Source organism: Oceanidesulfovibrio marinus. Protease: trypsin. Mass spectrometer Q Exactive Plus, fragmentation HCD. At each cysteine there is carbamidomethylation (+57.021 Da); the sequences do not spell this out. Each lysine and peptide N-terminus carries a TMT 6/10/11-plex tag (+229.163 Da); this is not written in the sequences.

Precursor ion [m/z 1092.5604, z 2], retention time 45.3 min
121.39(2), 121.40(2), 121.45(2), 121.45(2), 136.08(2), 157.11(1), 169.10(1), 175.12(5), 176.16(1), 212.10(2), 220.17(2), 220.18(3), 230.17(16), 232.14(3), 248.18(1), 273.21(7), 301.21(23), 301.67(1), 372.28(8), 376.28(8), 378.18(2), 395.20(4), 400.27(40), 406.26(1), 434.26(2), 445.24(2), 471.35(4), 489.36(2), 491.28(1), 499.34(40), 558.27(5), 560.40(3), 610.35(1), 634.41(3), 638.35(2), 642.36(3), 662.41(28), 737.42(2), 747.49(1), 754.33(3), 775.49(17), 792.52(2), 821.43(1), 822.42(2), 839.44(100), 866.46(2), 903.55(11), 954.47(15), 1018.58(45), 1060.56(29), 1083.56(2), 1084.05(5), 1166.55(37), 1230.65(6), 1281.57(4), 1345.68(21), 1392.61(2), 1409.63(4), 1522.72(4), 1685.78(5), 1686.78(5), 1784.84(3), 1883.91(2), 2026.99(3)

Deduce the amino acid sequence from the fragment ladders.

The precursor is at m/z 1092.5604, its charge is 2+, and its neutral mass is 2183.106 Da.

y series, C-terminal residue first, counted from water plus a proton (19.018):
y1 175.12: +156.10 = R
y2 232.14: +57.02 = G
y3 395.20: +163.06 = Y
y4 558.27: +163.07 = Y
y(n) 839.44: +281.17 = residues not identified by this step
y(n) 954.47: +115.03 = D
y(n) 1166.55: +212.08 = tentatively D + P, order unknown
y(n) 1281.57: +115.02 = D
y(n) 1409.63: +128.06 = Q
y(n) 1522.72: +113.09 = L/I
y(n) 1685.78: +163.06 = Y
y(n) 1784.84: +99.06 = V
y(n) 1883.91: +99.07 = V
From the final y ion to the full peptide (MH+): 300.20 = A with the terminal +229.16

b ions read from the N-terminal end; the starting point is a proton (1.007):
b1 301.21: +300.20 = A with the terminal +229.16
b2 400.27: +99.06 = V
b3 499.34: +99.07 = V
b4 662.41: +163.07 = Y
b5 775.49: +113.08 = L/I
b6 903.55: +128.06 = Q
b7 1018.58: +115.03 = D
b9 1230.65: +212.07 = tentatively D + P, order unknown
b10 1345.68: +115.03 = D

Result: AVVYLQD{212.07}D{281.17}YYGR, incomplete where a mass is shown. I and L are not distinguished.

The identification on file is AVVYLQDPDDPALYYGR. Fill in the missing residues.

The gap of 212.07 is PD, calculated 212.080.
The gap of 281.17 is PAL, calculated 281.174.
Peptide mass: 2183.110 Da (calculated).

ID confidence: 0.99
Assignments: 839.44 y7, 1018.58 b7, 499.34 b3, 400.27 b2, 1166.55 y10, 662.41 b4, 301.21 b1, 1345.68 b10, 775.49 b5, 230.17 cleaved tag, 954.47 y8, 903.55 b6, 372.28 a2, 273.21 a1, 1230.65 b9, 175.12 y1, 1686.78 y14 M+1, 558.27 y4, 1084.05 parent-17^2, 1685.78 y14, 395.20 y3, 1281.57 y11, 471.35 a3, 1522.72 y13, 1409.63 y12, 1784.84 y15, 232.14 y2, 634.41 a4, 1083.56 parent-18^2, 378.18 y3-17, 445.24 int PALY, 822.42 y7-17, 136.08 imm(Y), 1883.91 y16, 1392.61 y12-17, 169.10 int PA, 747.49 a5, 157.11 y1-18